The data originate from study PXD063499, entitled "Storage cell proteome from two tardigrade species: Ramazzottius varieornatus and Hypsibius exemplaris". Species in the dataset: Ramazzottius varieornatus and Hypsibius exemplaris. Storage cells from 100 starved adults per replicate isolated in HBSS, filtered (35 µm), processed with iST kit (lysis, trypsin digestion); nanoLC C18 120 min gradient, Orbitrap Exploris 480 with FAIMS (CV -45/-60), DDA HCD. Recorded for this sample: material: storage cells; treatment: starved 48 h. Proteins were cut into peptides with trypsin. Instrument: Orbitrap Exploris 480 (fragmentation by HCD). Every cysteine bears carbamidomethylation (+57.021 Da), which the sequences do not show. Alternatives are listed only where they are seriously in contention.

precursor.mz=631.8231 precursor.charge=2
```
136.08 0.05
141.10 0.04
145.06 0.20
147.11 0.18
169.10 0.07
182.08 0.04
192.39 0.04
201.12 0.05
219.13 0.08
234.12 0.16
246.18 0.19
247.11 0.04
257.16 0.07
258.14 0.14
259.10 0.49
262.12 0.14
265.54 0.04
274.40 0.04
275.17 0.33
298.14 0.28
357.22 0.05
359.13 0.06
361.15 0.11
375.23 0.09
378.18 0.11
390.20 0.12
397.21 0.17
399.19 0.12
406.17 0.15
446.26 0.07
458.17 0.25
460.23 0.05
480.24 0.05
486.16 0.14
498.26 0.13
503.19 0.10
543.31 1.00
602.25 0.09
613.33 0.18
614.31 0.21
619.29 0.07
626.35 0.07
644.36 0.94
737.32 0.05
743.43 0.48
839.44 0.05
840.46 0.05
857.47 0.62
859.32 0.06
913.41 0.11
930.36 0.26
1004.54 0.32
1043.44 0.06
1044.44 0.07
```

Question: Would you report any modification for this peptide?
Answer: No.

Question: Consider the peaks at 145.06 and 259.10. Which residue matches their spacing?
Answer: Observed 114.04, residue mass 114.04, matched to asparagine (N).

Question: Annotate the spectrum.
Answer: y5 at 543.31, y6 at 644.36, y8 at 857.47, b3 at 259.10, y7 at 743.43, y9 at 1004.54, internal PAE at 298.14, b2 at 145.06, y2 at 246.18, y1 at 147.11, internal PAEV at 397.21, internal NF-28 at 234.12, b4 at 406.17, internal NF at 262.12, internal TPAE at 399.19, a4 at 378.18, b5-17 at 503.19, y3 at 375.23, b6-17 at 602.25, internal PA at 169.10, b6 at 619.29, y6-18 at 626.35, y4 at 446.26, y3-18 at 357.22, internal VT at 201.12, internal PA-28 at 141.10

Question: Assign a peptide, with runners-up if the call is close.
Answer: SGNFNVTPAEVK (prob. 99%)

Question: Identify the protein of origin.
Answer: Profilin (RvY_04273-1, A0A1D1UR28, Ramazzottius varieornatus), residues 34 to 45.

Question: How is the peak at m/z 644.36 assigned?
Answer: m/z: 644.36 | Ion: y6 | Description: the last 6 residues (TPAEVK), charge 1+

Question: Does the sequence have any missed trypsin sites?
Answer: No site was missed.

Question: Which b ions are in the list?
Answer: b2, b3, b4 and b6.